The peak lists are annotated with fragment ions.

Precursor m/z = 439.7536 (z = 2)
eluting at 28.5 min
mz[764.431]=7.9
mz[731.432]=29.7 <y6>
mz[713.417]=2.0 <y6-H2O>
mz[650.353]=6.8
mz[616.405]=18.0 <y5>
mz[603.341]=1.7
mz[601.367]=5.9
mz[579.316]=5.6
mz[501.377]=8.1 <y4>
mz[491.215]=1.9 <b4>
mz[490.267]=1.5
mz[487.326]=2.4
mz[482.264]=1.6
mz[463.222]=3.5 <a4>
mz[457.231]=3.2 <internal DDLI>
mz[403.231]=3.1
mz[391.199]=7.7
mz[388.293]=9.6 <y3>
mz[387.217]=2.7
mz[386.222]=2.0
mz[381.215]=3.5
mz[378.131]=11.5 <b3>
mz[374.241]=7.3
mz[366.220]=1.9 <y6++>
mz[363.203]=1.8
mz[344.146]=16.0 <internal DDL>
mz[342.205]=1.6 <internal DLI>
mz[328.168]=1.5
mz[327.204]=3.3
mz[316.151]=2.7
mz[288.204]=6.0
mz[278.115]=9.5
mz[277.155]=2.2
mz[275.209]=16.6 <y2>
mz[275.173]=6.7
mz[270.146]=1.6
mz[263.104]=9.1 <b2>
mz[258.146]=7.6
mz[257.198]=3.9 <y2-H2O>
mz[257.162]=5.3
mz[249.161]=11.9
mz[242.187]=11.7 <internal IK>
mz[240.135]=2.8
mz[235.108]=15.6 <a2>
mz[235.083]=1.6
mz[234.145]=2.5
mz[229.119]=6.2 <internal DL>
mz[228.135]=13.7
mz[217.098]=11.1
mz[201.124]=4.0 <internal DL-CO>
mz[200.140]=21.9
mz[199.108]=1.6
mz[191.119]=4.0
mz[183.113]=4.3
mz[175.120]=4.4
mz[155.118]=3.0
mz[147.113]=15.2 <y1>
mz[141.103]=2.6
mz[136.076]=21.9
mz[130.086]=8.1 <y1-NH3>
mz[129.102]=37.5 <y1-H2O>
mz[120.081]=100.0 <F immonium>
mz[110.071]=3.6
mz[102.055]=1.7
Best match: FDDLIKK
Match confidence: 99%
Also possible: none in contention
Calculated mass: 877.4909 Da; Error: +2.0 ppm; Matched intensity: 60%; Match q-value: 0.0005

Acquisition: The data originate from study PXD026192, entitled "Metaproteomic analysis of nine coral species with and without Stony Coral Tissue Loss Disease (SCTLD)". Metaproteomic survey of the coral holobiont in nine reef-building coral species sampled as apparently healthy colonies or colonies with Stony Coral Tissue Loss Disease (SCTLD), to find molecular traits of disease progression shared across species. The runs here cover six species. The sample: organism: Pseudodiploria clivosa; material: coral nubbin (tissue with skeleton). The proteins underwent trypsin digestion. Acquired on Orbitrap Fusion Lumos.